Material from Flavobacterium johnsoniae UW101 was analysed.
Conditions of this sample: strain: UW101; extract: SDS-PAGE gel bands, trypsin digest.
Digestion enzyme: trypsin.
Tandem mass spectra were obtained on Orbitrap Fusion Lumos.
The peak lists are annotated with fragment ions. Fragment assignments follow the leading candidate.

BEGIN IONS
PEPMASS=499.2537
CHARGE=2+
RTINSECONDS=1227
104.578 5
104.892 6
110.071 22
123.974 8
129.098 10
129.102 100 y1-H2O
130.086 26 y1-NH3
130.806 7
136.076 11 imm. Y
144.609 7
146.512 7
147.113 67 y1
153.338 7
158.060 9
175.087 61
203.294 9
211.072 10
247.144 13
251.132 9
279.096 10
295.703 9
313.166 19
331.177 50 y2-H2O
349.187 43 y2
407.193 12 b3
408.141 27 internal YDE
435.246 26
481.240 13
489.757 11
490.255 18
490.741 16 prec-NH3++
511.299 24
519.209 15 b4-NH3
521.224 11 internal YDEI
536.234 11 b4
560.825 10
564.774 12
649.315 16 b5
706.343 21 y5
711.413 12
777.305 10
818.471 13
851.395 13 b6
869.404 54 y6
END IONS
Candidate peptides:
* KYDEIW[Oxidation]K [0.90]
PTMs: oxidation on W6; Formula: C47H68N10O14; Matched intensity: 57%; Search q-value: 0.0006; Residues whose order the peaks leave open: none